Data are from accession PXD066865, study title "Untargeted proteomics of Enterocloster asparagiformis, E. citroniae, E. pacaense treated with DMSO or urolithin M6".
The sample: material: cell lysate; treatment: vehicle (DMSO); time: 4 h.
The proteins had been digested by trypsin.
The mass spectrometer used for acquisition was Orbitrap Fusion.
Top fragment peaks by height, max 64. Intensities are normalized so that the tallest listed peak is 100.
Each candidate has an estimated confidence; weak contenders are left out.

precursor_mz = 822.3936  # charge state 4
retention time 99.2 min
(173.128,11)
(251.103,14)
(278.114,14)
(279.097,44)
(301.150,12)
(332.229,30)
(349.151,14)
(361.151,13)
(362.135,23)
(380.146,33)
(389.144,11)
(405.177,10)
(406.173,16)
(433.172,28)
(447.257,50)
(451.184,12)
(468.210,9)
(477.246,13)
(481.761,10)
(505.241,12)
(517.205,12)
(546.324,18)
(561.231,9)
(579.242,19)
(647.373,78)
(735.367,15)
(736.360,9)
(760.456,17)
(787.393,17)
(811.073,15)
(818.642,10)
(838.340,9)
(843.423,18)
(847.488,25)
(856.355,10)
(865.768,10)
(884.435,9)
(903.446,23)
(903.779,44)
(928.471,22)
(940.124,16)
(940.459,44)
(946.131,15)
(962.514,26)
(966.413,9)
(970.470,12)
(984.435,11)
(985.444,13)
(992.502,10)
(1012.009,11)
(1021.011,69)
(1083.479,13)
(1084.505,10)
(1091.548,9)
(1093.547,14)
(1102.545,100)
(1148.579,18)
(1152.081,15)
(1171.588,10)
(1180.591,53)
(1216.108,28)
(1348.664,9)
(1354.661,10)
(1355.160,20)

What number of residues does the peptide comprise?
Residues: 32.

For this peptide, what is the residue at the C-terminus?
K, that is, lysine.

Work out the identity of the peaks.
* 332.229 = y(3)
* 447.257 = y(4)
* 546.324 = y(5)
* 647.373 = y(6)
* 760.456 = y(7)
* 847.488 = y(8)
* 962.514 = y(9)
* 481.761 = y(9)^2
* 1091.548 = y(10)
* 1148.579 = y(11)
* 1348.664 = y(13)
* 843.423 = y(16)^2
* 928.471 = y(18)^2
* 992.502 = y(19)^2
* 1021.011 = y(20)^2
* 1102.545 = y(21)^2
* 735.367 = y(21)^3
* 1152.081 = y(22)^2
* 1180.591 = y(23)^2
* 787.393 = y(23)^3
* 1216.108 = y(24)^2
* 811.073 = y(24)^3
* 884.435 = y(26)^3
* 1354.661 = y(27)^2
* 903.446 = y(27)^3
* 946.131 = y(28)^3
* 279.097 = b(2)
* 380.146 = b(3)
* 451.184 = b(4)
* 579.242 = b(5)
* 856.355 = b(8)
* 1083.479 = b(11)
* 1012.009 = y(20)-H2O^2
* 1093.547 = y(21)-H2O^2
* 1171.588 = y(23)-H2O^2
* 362.135 = b(3)-H2O
* 433.172 = b(4)-H2O
* 561.231 = b(5)-H2O
* 838.340 = b(8)-H2O
* 251.103 = a(2)
* 278.114 = int GGY
* 301.150 = int TAQ
* 349.151 = int YGQ
* 406.173 = int QGGY
* 903.779 = y(27)^3 M+1
* 1355.160 = y(27)^2 M+1

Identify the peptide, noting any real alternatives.
YDTAQGGYAGVYGQGLHTVEAGEDSITVDGKK (0.99)

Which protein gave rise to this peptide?
Glyceraldehyde-3-phosphate dehydrogenase (gap, A0A3E2VDK0, Enterocloster citroniae), residues 47 to 78 (not unique: other genes encoding it, 2).

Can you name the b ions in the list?
b2, b3, b4, b5, b8 and b11.

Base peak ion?
It is y(21)^2 at m/z 1102.545: the last 21 residues (YGQGLHTVEAGEDSITVDGKK), charge 2+.

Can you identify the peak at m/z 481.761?
For m/z 481.761, the assignment is y(9)^2: the last 9 residues (DSITVDGKK), charge 2+.